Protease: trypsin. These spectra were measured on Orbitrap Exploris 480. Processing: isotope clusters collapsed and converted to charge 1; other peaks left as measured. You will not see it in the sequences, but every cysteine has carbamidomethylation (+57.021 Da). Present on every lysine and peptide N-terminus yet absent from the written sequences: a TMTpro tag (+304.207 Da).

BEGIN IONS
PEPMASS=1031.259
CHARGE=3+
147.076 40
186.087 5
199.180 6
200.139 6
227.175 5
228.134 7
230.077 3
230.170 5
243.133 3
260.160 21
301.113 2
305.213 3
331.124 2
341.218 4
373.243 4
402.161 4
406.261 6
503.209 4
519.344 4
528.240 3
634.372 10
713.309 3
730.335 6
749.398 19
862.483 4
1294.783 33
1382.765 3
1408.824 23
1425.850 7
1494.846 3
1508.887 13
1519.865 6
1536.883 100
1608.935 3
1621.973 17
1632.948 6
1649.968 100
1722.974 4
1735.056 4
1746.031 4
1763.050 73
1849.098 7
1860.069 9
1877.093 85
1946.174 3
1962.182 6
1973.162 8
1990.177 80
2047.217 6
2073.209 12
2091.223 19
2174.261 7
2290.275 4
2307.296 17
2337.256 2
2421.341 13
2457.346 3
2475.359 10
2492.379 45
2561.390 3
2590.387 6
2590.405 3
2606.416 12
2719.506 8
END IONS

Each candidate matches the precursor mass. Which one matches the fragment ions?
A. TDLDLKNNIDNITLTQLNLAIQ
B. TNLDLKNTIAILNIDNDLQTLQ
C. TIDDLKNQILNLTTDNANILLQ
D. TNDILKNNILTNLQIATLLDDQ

Selected: C, TIDDLKNQILNLTTDNANILLQ.

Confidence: high
Peak annotations: 147.076 is y1, 186.087 is int(NA), 199.180 is int(IL-CO), 200.139 is int(LN-CO), 227.175 is int(IL), 228.134 is int(LN), 230.077 is int(DN), 243.133 is y2-NH3, 260.160 is y2, 301.113 is int(DNA), 305.213 is intact tag, 331.124 is int(TDN), 341.218 is int(ILN), 373.243 is y3, 402.161 is int(TDNA), 406.261 is b1, 519.344 is b2, 634.372 is b3, 749.398 is b4, 862.483 is b5, 1294.783 is b6, 1408.824 is b7, 1508.887 is a8, 1519.865 is b8-NH3, 1536.883 is b8, 1621.973 is a9, 1632.948 is b9-NH3, 1649.968 is b9, 1735.056 is a10, 1746.031 is b10-NH3, 1763.050 is b10, 1849.098 is a11, 1860.069 is b11-NH3, 1877.093 is b11, 1962.182 is a12, 1973.162 is b12-NH3, 1990.177 is b12, 2073.209 is b13-H2O, 2091.223 is b13, 2174.261 is b14-H2O, 2290.275 is b15-NH3, 2307.296 is b15, 2421.341 is b16, 2475.359 is b17-NH3, 2492.379 is b17, 2606.416 is b18, 2719.506 is b19